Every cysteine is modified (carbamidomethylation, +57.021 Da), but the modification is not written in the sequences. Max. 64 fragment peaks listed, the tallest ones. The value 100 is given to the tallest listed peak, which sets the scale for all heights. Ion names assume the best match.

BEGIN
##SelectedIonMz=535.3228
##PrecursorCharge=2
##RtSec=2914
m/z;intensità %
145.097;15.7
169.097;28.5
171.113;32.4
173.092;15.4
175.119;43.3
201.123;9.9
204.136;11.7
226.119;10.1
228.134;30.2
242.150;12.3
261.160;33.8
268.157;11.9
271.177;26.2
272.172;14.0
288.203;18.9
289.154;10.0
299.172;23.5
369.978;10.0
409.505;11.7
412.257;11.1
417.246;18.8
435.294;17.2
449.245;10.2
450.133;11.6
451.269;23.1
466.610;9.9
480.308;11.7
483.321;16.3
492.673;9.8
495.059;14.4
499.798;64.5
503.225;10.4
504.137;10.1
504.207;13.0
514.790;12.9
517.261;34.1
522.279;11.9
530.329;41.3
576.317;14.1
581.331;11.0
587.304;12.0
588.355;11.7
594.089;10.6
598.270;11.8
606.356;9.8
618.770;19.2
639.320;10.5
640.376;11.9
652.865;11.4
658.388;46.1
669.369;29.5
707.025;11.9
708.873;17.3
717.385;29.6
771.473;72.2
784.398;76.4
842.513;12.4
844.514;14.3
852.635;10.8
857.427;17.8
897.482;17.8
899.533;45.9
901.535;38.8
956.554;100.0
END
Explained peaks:
y1 +R	175.119
y2 +L	288.203
y3 +E	417.246
y4 +I	530.329
y5 +Q	658.388
y6 +L	771.473
y7 +A	842.513
y8 +G	899.533
y9 +G	956.554
b2 +IG	171.113
b3 +G	228.134
b4 +A	299.172
b5 +L	412.257
y2-NH3	271.177
y5-H2O	640.376
internal GAL	242.150
First choice: IGGALQIELR (prob. 99%)
Modified residues: none | Precursor error: +1.8 ppm | Share of listed intensity explained: 39% | Bonds covered: 9 of 9 | Protein's organism: Toxoplasma gondii | Observed mass: 1068.631 Da | Order taken from the database: none

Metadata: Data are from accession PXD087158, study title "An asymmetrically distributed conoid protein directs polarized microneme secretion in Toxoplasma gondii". The sample was prepared from Toxoplasma gondii ME49. Sample conditions: extract: streptavidin enrichment of biotinylated proteins, in-gel tryptic digest. Digestion was done with trypsin.